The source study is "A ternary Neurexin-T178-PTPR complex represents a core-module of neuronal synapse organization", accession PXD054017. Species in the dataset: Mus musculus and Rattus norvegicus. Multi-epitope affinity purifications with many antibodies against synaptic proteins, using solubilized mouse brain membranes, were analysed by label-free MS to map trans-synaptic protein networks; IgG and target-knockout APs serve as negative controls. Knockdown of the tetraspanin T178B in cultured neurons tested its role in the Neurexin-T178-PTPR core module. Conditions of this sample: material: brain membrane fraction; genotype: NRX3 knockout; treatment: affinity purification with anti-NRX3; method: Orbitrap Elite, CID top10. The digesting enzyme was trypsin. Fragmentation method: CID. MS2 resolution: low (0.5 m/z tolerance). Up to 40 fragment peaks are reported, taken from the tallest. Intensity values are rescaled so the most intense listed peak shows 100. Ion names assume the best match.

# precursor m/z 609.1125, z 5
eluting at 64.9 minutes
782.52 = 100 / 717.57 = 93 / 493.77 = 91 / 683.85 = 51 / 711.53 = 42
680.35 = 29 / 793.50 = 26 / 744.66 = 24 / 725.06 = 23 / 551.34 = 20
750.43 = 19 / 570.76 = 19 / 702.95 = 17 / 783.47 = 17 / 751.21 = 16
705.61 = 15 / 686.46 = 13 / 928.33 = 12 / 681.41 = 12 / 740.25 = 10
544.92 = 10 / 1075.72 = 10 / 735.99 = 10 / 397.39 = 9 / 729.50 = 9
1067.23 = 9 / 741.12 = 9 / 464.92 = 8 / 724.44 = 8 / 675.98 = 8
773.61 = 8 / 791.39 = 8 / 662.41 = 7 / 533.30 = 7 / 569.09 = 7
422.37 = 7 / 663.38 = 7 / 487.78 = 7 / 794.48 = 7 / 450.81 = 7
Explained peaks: 422.37 is y3, 551.34 is y4, 680.35 is y5, 793.50 is y6, 740.25 is y12^2, 493.77 is y12^3, 705.61 is y17^3, 791.39 is b6, 464.92 is b7^2, 544.92 is b8^2, 725.06 is b11^2, 782.52 is b12^2, 683.85 is b16^3, 1075.72 is b17^2, 717.57 is b17^3, 533.30 is y4-H2O, 662.41 is y5-H2O, 397.39 is y6^2 or a3, 928.33 is b7 or y15^2, 681.41 is y5+i, 794.48 is y6+i
Best candidate: FYNRPLHC(+57.02)VFNDTRLDTVLEEFKK
Conf.: 90%
Molecular formula: C138H209N37O39S | Monoisotopic mass: 3040.5229 Da | Precursor error: +1.1 ppm | Cleavages seen: 11 of 23 | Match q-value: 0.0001